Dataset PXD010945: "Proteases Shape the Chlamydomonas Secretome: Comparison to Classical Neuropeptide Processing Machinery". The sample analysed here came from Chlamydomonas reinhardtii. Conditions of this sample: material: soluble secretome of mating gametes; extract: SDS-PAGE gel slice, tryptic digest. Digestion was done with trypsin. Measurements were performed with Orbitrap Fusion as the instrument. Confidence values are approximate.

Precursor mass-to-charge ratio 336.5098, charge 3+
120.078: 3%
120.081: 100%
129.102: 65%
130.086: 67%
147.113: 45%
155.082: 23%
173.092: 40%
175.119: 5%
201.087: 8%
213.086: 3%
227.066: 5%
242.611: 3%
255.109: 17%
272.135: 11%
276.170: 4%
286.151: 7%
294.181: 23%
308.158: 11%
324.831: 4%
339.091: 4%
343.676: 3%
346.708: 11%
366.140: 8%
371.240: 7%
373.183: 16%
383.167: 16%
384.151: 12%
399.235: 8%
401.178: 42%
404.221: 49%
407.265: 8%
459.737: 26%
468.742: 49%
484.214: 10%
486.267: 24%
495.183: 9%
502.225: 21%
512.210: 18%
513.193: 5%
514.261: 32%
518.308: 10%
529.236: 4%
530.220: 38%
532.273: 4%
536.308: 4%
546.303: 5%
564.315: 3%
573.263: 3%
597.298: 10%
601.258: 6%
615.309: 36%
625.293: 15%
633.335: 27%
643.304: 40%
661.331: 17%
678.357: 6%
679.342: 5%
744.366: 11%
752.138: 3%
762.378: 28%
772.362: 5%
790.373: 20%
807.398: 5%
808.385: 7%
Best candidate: AEDRELFK
Confidence: high
Mods: none
Elemental formula: C44H70N12O15
Calculated mass: 1006.5084 Da
Explained intensity: 57%
Organism: Chlamydomonas reinhardtii
Peak identities:
120.078: 3% = n/a
120.081: 100% = imm. F
129.102: 65% = y1-H2O
130.086: 67% = y1-NH3
147.113: 45% = y1
155.082: 23% = n/a
173.092: 40% = a2
175.119: 5% = n/a
201.087: 8% = b2
213.086: 3% = n/a
227.066: 5% = n/a
242.611: 3% = n/a
255.109: 17% = n/a
272.135: 11% = n/a
276.170: 4% = y2-H2O
286.151: 7% = n/a
294.181: 23% = y2
308.158: 11% = n/a
324.831: 4% = n/a
339.091: 4% = n/a
343.676: 3% = n/a
346.708: 11% = y5²⁺
366.140: 8% = n/a
371.240: 7% = n/a
373.183: 16% = n/a
383.167: 16% = internal EDR-H2O
384.151: 12% = n/a
399.235: 8% = internal REL
401.178: 42% = internal EDR
404.221: 49% = y6²⁺
407.265: 8% = y3
459.737: 26% = y7-H2O²⁺
468.742: 49% = y7²⁺
484.214: 10% = n/a
486.267: 24% = n/a
495.183: 9% = n/a
502.225: 21% = n/a
512.210: 18% = n/a
513.193: 5% = n/a
514.261: 32% = internal DREL
518.308: 10% = n/a
529.236: 4% = n/a
530.220: 38% = internal EDRE
532.273: 4% = n/a
536.308: 4% = y4
546.303: 5% = internal RELF
564.315: 3% = n/a
573.263: 3% = a5
597.298: 10% = n/a
601.258: 6% = b5
615.309: 36% = n/a
625.293: 15% = n/a
633.335: 27% = n/a
643.304: 40% = n/a
661.331: 17% = n/a
678.357: 6% = n/a
679.342: 5% = n/a
744.366: 11% = n/a
752.138: 3% = n/a
762.378: 28% = n/a
772.362: 5% = n/a
790.373: 20% = n/a
807.398: 5% = n/a
808.385: 7% = n/a